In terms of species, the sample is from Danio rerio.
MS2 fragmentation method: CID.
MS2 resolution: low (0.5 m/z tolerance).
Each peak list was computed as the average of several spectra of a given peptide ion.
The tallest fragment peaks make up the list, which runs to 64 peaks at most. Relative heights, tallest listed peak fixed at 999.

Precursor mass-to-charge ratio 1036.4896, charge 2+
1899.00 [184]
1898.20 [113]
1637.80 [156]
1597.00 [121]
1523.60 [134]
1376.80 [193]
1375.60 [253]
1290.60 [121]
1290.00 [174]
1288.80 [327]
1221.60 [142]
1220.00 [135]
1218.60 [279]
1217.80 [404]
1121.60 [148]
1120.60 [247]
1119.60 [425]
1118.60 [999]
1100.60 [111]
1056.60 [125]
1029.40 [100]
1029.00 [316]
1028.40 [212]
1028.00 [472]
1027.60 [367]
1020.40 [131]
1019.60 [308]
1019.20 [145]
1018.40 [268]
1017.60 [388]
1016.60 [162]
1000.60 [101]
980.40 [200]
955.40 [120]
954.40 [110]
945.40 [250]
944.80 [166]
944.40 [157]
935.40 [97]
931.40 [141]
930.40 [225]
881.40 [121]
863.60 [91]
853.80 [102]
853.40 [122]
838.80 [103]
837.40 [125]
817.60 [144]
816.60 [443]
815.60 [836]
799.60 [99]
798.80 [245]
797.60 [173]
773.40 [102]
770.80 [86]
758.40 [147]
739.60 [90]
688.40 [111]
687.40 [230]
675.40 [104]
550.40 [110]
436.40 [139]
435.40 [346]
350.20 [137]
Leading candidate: ALYEGYSAVTSDGAHDFLR
Conf.: 0.99
Not ruled out: nothing close
Modified residues: none
Interpreted peaks:
1899.00 [184] "?"
1898.20 [113] "b18"
1637.80 [156] "b16"
1597.00 [121] "?"
1523.60 [134] "?"
1376.80 [193] "?"
1375.60 [253] "y13"
1290.60 [121] "?"
1290.00 [174] "y12 iso1"
1288.80 [327] "y12"
1221.60 [142] "?"
1220.00 [135] "?"
1218.60 [279] "?"
1217.80 [404] "y11"
1121.60 [148] "?"
1120.60 [247] "?"
1119.60 [425] "y10 iso1"
1118.60 [999] "y10"
1100.60 [111] "y10-H2O"
1056.60 [125] "?"
1029.40 [100] "?"
1029.00 [316] "?"
1028.40 [212] "?"
1028.00 [472] "?"
1027.60 [367] "parent-H2O^2"
1020.40 [131] "?"
1019.60 [308] "?"
1019.20 [145] "?"
1018.40 [268] "y9 iso1"
1017.60 [388] "y9"
1016.60 [162] "?"
1000.60 [101] "y9-NH3"
980.40 [200] "?"
955.40 [120] "?"
954.40 [110] "b9"
945.40 [250] "?"
944.80 [166] "y17^2"
944.40 [157] "?"
935.40 [97] "?"
931.40 [141] "y8 iso1"
930.40 [225] "y8"
881.40 [121] "?"
863.60 [91] "?"
853.80 [102] "?"
853.40 [122] "?"
838.80 [103] "?"
837.40 [125] "b8-H2O"
817.60 [144] "?"
816.60 [443] "y7 iso1"
815.60 [836] "y7"
799.60 [99] "?"
798.80 [245] "y15^2"
797.60 [173] "y7-H2O"
773.40 [102] "?"
770.80 [86] "?"
758.40 [147] "y6"
739.60 [90] "?"
688.40 [111] "y5 iso1"
687.40 [230] "y5"
675.40 [104] "?"
550.40 [110] "y4"
436.40 [139] "y3 iso1"
435.40 [346] "y3"
350.20 [137] "?"